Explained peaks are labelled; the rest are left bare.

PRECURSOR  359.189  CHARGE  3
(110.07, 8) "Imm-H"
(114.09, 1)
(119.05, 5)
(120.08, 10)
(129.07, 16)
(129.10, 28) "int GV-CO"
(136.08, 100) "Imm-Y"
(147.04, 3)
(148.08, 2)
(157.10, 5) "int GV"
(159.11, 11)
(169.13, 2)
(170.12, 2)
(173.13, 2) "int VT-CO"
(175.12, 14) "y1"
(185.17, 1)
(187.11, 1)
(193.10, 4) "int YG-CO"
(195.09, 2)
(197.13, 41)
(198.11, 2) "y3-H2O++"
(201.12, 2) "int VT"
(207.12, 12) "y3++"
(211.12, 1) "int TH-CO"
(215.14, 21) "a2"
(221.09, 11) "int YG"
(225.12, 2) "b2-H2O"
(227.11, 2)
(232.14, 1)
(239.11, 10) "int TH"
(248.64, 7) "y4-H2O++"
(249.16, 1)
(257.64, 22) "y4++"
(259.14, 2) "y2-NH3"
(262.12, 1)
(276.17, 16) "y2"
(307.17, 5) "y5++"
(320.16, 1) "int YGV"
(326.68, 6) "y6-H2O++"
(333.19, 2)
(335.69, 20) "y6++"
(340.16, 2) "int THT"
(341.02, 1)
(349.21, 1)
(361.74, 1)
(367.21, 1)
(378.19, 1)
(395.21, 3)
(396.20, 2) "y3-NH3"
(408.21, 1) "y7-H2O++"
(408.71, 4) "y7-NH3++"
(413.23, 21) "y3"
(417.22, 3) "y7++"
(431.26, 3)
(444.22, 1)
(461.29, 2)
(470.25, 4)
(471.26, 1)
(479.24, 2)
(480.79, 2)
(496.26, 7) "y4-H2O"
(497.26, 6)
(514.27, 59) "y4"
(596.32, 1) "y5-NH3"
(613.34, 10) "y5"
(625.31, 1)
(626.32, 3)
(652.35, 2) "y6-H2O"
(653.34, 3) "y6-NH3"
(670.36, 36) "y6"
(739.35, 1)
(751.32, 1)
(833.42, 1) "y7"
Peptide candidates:
1) EIYGVTHTR [very high, 99%]
PTMs: none; Elemental formula: C47H74N14O15; Calculated monoisotopic mass: 1074.5458 Da; Share of listed intensity explained: 76%; Backbone bonds with an ion: 7 of 8; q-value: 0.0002; Organism: Homo sapiens; Neutral mass: 1074.545 Da; Order not fixed by the main ion series: E1-I2

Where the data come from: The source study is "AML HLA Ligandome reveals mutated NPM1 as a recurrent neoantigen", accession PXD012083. Biological source: Homo sapiens. Sample details: clinical group: acute myeloid leukemia; extract: HLA-bound peptides (immunoprecipitation). There was no protease digestion in this experiment. Fragmentation by HCD.